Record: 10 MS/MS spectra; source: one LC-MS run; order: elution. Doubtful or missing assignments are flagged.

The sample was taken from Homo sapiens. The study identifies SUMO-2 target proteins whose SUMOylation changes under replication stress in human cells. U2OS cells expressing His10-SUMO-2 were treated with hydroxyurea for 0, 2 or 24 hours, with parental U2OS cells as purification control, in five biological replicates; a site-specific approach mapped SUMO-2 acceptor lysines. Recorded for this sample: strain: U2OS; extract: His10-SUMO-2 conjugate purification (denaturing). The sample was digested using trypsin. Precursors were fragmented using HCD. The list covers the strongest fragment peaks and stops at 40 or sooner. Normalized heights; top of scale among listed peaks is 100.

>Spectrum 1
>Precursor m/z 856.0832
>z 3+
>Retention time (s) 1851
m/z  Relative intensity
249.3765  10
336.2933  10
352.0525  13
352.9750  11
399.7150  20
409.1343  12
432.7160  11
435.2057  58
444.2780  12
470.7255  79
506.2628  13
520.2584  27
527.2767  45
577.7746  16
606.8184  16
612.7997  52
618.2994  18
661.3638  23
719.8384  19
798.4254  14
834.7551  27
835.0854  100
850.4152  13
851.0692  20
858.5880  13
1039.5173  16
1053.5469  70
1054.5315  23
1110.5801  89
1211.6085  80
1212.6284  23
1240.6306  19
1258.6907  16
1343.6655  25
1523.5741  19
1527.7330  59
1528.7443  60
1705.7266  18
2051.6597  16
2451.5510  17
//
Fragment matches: 399.7150 is y7^2, 435.2057 is b7^2, 470.7255 is b8^2, 520.2584 is b9^2, 527.2767 is y10^2, 612.7997 is b12^2, 618.2994 is b5, 661.3638 is y6, 719.8384 is b14-H2O^2, 798.4254 is y7, 834.7551 is precursor-CH4SO^3, 850.4152 is precursor-NH3^3, 1039.5173 is b9, 1053.5469 is y10, 1110.5801 is y11, 1211.6085 is y12, 1527.7330 is y16, 1528.7443 is y16 M+1
Interpretation: RNISM(+15.99)HNAVGGAMTGPGTHQLSSAR
P(correct): 90%
Modified residues: oxidation on M5
Source protein: Cyclic AMP-responsive element-binding protein 5 (CREB5, Q02930)
Residues: 97-121
Stretches of unproven order: R1-M5, H6-N7, G10-A12, P16-T18, Q20-R25

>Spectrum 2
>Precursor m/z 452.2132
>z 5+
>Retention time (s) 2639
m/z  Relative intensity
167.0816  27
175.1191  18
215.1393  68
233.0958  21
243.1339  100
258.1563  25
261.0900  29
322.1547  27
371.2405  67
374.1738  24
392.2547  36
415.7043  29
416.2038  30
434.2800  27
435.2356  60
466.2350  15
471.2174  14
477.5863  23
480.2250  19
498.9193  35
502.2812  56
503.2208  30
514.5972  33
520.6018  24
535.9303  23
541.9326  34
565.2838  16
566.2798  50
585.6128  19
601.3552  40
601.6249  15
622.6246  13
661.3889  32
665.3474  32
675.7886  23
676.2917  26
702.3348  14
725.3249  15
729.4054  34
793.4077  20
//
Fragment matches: 175.1191 is y1, 215.1393 is a2, 233.0958 is internal-EM-CO, 243.1339 is b2, 258.1563 is y2-CH4SO, 261.0900 is internal-EM, 322.1547 is y2, 371.2405 is y3-CH4SO, 374.1738 is b3, 435.2356 is y3, 498.9193 is y12^3, 502.2812 is y4-CH4SO, 503.2208 is b4, 541.9326 is y13^3, 566.2798 is y4, 585.6128 is y14^3, 665.3474 is y5, 729.4054 is y6-CH4SO, 793.4077 is y6
Interpretation: LEMEMEAARHEHQVMLM(+15.99)R
P(correct): 98%
Modified residues: oxidation on M17
Source protein: Non-POU domain-containing octamer-binding protein (NONO, Q15233)
Residues: 296-313
Stretches of unproven order: L1-E2, A7-H12

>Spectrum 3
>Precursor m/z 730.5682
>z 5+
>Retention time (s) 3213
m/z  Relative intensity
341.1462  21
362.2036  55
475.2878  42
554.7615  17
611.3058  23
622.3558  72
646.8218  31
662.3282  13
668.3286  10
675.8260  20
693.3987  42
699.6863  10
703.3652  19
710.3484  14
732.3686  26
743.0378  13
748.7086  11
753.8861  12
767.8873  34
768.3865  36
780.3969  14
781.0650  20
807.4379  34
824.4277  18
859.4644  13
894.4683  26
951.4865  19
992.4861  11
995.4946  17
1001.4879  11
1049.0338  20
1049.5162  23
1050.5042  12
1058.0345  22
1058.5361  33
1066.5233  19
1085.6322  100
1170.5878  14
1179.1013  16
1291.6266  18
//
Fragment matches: 341.1462 is internal-PQD, 362.2036 is y3, 475.2878 is y4, 622.3558 is y5, 675.8260 is b12^2, 693.3987 is y6, 732.3686 is b13^2, 748.7086 is b21^3, 767.8873 is b14^2, 768.3865 is b14^2 M+1, 807.4379 is y7, 824.4277 is b15^2, 894.4683 is y8, 951.4865 is y9, 992.4861 is y19-NH3^2, 1066.5233 is y10, 1170.5878 is b22-NH3^2, 1179.1013 is b22^2, 1291.6266 is y12
Interpretation: LEPTQGHRTSENLALTGVDHSLPQDGSNAFISQK at M+1
P(correct): 85%
Modified residues: none
Source protein: Cyclin-T1 (CCNT1, O60563)
Residues: 343-376
Stretches of unproven order: L1-N12, T16-S21, P23-Q24, S32-K34

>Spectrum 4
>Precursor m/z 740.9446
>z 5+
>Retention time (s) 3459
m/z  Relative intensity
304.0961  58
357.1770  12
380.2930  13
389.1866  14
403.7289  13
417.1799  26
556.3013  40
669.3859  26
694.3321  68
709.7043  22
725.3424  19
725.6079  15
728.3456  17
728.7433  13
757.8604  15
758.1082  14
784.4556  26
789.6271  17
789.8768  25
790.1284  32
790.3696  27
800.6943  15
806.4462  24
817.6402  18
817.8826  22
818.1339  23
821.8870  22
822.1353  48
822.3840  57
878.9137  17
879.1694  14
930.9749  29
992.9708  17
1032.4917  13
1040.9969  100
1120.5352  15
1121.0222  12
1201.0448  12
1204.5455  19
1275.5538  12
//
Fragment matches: 304.0961 is b2, 357.1770 is internal-NLE, 389.1866 is a3, 403.7289 is y6^2, 417.1799 is b3, 556.3013 is y4, 669.3859 is y5, 694.3321 is y17^3, 806.4462 is y6, 1040.9969 is y17^2
Interpretation: (+42.01)-M(+15.99)NLEQERPFVC(+57.02)SAPGC(+57.02)SQRFPTEDHLMIHR
P(correct): 60%

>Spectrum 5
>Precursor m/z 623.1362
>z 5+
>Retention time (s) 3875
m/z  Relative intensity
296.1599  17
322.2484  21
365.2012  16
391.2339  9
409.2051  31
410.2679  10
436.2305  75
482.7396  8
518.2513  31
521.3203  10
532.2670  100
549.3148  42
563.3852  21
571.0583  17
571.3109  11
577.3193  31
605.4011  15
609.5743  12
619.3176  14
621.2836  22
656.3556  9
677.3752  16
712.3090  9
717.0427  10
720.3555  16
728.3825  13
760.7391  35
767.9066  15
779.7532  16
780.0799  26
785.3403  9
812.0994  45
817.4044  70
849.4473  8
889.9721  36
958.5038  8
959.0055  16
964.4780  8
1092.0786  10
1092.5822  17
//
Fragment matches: 436.2305 is b5, 521.3203 is a6, 549.3148 is b6, 577.3193 is y10^2, 677.3752 is b7, 728.3825 is y19^3, 760.7391 is y20^3, 767.9066 is y13^2, 779.7532 is y21^3, 812.0994 is y22^3, 889.9721 is y15^2, 958.5038 is y16^2, 959.0055 is y16^2 M+1, 1092.0786 is y19^2, 1092.5822 is y19^2 M+1
Interpretation: HGGLALQPGPPGLHPFPFHPSLGPLERER at M+1
P(correct): 90%
Modified residues: none
Source protein: Atrophin-1 (ATN1, P54259)
Residues: 974-1002
Stretches of unproven order: H1-A5, P11-L13, P15-F16, P17-H19, P20-R29

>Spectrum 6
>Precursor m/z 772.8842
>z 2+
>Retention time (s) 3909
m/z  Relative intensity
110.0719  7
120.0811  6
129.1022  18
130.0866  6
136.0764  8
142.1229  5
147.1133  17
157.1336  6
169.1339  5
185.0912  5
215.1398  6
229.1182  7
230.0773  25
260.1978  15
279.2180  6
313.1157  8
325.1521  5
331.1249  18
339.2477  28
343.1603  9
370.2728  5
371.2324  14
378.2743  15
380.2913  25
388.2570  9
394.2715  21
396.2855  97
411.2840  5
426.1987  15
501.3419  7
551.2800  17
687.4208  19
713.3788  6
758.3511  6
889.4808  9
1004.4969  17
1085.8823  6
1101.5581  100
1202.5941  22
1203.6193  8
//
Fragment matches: 129.1022 is y1-H2O, 130.0866 is y1-NH3, 147.1133 is y1, 229.1182 is b2, 230.0773 is internal-N(+0.98)N, 260.1978 is y2, 313.1157 is internal-N(+0.98)NT-H2O, 325.1521 is b3-H2O, 331.1249 is internal-N(+0.98)NT, 343.1603 is b3, 371.2324 is y3-NH3, 388.2570 is y3, 426.1987 is b4-H2O, 501.3419 is y4, 551.2800 is y9^2, 687.4208 is y5, 889.4808 is y7, 1004.4969 is y8, 1101.5581 is y9, 1202.5941 is y10
Interpretation: LN(+0.98)NTPDSDWLQLK
P(correct): 98%
Modified residues: deamidation on N2
Source protein: Zinc transporter ZIP10 (SLC39A10, Q9ULF5)
Residues: 550-562
Stretches of unproven order: L1-N2, S7-D8

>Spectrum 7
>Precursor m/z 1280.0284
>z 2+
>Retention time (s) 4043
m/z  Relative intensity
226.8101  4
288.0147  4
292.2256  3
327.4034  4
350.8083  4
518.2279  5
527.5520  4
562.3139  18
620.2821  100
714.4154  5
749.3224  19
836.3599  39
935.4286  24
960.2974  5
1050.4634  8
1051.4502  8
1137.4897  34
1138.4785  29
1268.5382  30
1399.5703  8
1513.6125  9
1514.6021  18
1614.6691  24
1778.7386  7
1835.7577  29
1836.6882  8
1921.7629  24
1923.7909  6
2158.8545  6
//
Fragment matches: 620.2821 is y5, 749.3224 is y6, 836.3599 is y7, 935.4286 is y8, 1050.4634 is y9, 1137.4897 is y10, 1268.5382 is y11, 1399.5703 is y12, 1513.6125 is y13, 1614.6691 is y14, 1921.7629 is y17
Interpretation: TSVSDFSGYTNMMSDVSEPC(+57.02)STR at M+1
P(correct): 90%
Modified residues: carbamidomethylation on C20
Source protein: Zinc finger protein 281 (ZNF281, Q9Y2X9)
Residues: 863-885
Stretches of unproven order: T1-F6, S7-Y9, P19-R23

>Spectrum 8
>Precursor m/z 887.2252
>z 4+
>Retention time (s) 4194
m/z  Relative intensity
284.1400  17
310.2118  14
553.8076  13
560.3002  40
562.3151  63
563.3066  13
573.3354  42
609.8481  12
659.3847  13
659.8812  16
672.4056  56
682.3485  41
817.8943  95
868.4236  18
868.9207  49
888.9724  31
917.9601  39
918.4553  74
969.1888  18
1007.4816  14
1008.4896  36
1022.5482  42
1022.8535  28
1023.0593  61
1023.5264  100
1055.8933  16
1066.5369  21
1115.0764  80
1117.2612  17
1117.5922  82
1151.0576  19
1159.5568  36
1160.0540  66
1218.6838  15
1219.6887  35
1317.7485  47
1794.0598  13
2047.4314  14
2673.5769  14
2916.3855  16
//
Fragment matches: 310.2118 is internal-PLV, 659.3847 is b11^2, 659.8812 is b11^2 M+1, 682.3485 is y18^3, 817.8943 is y14^2, 868.4236 is y15^2, 917.9601 is y16^2, 918.4553 is y16^2 M+1, 1066.5369 is y19^2, 1115.0764 is y20^2, 1117.2612 is y29^3, 1317.7485 is b11
Interpretation: VPWVC(+57.02)PRPLVLPSPLVTPGSNSQERYIQAER
P(correct): 55%

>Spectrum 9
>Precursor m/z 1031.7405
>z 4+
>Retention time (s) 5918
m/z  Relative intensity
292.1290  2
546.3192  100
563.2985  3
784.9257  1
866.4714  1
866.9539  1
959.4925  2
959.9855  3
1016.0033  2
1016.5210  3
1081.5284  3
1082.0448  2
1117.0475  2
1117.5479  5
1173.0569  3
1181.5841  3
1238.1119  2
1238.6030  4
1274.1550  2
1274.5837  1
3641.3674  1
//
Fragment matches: 292.1290 is b3, 1016.0033 is y17^2, 1081.5284 is y18^2, 1117.0475 is y19^2, 1117.5479 is y19^2 M+1, 1173.0569 is y20-NH3^2, 1238.1119 is y21^2, 1238.6030 is y21^2 M+1
Interpretation: GYAFINFASFDASDAAIEAMNGQYLC(+57.02)NRPITVSYAFK at M+1
P(correct): 55%
Competing matches: GYAFIN(+0.98)FASFDASDAAIEAMNGQYLC(+57.02)NRPITVSYAFK - 5%
The extra dalton could be deamidation or an isotope peak.

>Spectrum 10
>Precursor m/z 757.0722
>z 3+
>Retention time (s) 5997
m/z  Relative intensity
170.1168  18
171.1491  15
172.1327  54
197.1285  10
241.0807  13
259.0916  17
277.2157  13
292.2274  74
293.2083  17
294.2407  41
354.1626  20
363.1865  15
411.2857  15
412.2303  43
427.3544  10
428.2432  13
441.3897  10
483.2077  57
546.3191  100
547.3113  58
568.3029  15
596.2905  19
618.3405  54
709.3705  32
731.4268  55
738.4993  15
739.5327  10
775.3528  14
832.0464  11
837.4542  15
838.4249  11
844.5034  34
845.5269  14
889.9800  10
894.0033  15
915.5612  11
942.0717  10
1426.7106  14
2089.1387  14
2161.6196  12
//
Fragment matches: 197.1285 is a2, 241.0807 is internal-EE-H2O, 259.0916 is internal-EE, 354.1626 is b3, 363.1865 is y3, 483.2077 is b4, 547.3113 is y5, 596.2905 is b5, 618.3405 is y6, 709.3705 is b6, 731.4268 is y7, 837.4542 is y15^2, 838.4249 is b7, 844.5034 is y8, 894.0033 is y16^2, 915.5612 is y9
Interpretation: (-17.03)-QLEEILEMKQEALLAAISEK
P(correct): 98%
Modified residues: cyclisation to pyroglutamate on the N-terminus
Source protein: ERC protein 2 (ERC2, O15083)
Residues: 847-866
Stretches of unproven order: Q1-E3, M8-E11, A16-I17, S18-K20